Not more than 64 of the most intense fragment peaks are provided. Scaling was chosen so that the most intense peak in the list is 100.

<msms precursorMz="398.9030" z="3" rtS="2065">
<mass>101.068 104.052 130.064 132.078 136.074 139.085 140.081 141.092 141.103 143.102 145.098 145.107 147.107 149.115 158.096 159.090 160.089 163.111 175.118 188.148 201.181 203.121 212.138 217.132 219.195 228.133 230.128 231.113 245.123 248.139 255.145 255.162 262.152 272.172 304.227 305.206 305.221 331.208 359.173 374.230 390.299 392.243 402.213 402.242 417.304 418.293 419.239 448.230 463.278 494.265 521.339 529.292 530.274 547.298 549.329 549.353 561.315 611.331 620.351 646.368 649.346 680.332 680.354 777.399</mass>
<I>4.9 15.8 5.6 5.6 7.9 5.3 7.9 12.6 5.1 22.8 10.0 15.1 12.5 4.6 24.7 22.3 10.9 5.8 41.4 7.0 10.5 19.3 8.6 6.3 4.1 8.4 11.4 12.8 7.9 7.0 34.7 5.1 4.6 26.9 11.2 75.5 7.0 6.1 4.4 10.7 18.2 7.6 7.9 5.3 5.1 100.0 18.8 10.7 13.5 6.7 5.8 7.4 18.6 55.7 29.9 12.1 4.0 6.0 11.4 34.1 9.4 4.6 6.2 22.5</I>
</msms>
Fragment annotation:
mz,ion
104.052,M immonium
175.118,y1
203.121,MV-CO internal
228.133,VQ internal
231.113,MV internal
255.145,y2-NH3
272.172,y2
359.173,MVQ internal
390.299,a1
402.213,y3-NH3
418.293,b1
419.239,y3
521.339,a2
530.274,y4-NH3
547.298,y4
549.329,b2
646.368,y5
777.399,y6
Matches:
1) (+304.21)-IMVQFPR [99%]
Mods: an iTRAQ 8-plex tag on the N-terminus
Molecular formula: C48[13C]7H91N14[15N]O12S
Theoretical neutral mass: 1193.6898 Da
Mass error: -2.2 ppm
Bonds covered: 6 of 6
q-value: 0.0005
Protein: Mediator of RNA polymerase II transcription subunit 17 (Med17, Q8VCD5)
Measured neutral mass: 1193.687 Da
Stretches of unproven order: none

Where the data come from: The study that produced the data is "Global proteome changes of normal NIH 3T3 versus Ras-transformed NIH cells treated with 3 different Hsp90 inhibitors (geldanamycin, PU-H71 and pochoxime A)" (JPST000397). The sample originates from Mus musculus. Experimental condition: material: cultured fibroblast cells; time: 24 h treatment; medium: DMEM with 10% fetal bovine serum; mixed in run: normal NIH-3T3 and Ras-transformed NIH-3T3 cells treated with vehicle (DMSO), geldanamycin, PU-H71 or pochoxime A. Digest: trypsin. The peptides were measured on TripleTOF 5600.